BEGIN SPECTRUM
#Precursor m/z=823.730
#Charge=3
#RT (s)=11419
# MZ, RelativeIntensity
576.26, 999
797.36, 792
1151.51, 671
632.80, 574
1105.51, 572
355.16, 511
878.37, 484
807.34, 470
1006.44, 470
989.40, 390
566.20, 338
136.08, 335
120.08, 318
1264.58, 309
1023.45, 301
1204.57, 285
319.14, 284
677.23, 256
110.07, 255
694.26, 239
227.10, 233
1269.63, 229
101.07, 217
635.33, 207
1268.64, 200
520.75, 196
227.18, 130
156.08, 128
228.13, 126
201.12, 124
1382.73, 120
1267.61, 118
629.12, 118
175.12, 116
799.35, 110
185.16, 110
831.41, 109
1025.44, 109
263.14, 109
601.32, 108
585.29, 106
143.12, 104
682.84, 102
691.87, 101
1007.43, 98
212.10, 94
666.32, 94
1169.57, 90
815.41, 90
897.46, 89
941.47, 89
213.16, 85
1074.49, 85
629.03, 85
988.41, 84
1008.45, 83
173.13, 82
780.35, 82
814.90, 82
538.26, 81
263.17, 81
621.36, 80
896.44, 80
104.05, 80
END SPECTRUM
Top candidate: TGIEHGAMPEQIVVQALQC(cam)SHY at M+1 - 90%
Calculated mass: 2467.1624 Da
Explained intensity: 70%
Cleavages seen: 13 of 21
Taxon: Homo sapiens
Observed mass: 2468.168 Da (M+1 peak)
Residues whose order the peaks leave open: T1-H5, G6-A7, P9-E10, C19-S20, H21-Y22
Fragment ions: imm(Q) (101.07), imm(M) (104.05), imm(H) (110.07), imm(Y) (136.08), int(IV-CO) (185.16), int(IV) (213.16), int(PE) (227.10), int(VQ) (228.13), y2 (319.14), int(PEQ) (355.16), b5 (538.26), y4 (566.20), b11²⁺ (576.26), b12²⁺ (632.80), b7 (666.32), y5-NH3 (677.23), y5 (694.26), b8 (797.36), y6 (807.34), b16²⁺ (831.41), y7 (878.37), y8-H2O (988.41), y8-NH3 (989.40), y8 (1006.44), b10 (1023.45), y9 (1105.51), b11 (1151.51), y10 (1204.57), b12 (1264.58)

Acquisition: The sample under study is from Homo sapiens. Conditions of this sample: material: formalin-fixed paraffin-embedded tumor tissue; clinical group: diffuse large B-cell lymphoma; mixed: patient tumor and super-SILAC cell line standard; extract: tryptic peptides, strong anion exchange fractionation. MS2 fragmentation method: HCD.